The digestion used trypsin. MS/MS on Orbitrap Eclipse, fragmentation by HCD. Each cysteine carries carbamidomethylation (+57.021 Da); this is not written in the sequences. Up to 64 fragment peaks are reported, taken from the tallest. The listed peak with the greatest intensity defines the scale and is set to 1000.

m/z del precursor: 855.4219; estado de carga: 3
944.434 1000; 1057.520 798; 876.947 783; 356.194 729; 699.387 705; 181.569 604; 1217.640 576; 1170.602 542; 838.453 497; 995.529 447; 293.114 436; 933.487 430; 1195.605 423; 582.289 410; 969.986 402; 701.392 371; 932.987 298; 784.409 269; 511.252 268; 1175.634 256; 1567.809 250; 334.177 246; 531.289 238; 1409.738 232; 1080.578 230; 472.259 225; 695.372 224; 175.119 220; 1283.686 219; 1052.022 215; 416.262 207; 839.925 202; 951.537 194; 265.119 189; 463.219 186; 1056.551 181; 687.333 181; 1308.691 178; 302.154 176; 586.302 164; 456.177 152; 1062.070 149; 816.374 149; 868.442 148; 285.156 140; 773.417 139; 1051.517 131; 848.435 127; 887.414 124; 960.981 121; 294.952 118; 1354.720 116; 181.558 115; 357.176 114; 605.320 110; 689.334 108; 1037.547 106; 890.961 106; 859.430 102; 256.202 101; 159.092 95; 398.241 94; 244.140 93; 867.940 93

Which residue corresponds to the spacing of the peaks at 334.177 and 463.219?
The two peaks differ by 129.042; this matches glutamate (E), residue mass 129.043.

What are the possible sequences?
GIYEYWGQGTTLDELHK[Acetyl]DIQR (99%)

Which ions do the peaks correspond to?
imm(W) 159.092 | y(1) 175.119 | b(3) 334.177 | int(DIQ) 357.176 | y(3) 416.262 | int(YEY) 456.177 | b(4) 463.219 | y(4) 531.289 | y(5) 701.392 | y(13)++ 784.409 | y(6) 838.453 | y(14)-NH3++ 839.925 | y(14)++ 848.435 | y(15)-H2O++ 867.940 | y(15)-NH3++ 868.442 | y(15)++ 876.947 | y(7) 951.537 | y(16)-H2O++ 960.981 | y(16)++ 969.986 | y(17)++ 1051.517 | y(17)++ M+1 1052.022 | y(8) 1080.578 | y(9) 1195.605 | y(10) 1308.691 | y(11) 1409.738 | y(13) 1567.809

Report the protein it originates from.
tRNA (guanine(10)-N(2))-methyltransferase (TRM11, Q12463), residues 65 to 85.

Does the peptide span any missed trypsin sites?
There are none.

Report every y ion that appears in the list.
y1, y3, y4, y5, y6, y7, y8, y9, y10, y11, y13, y14, y15, y16 and y17.

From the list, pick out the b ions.
b3 and b4.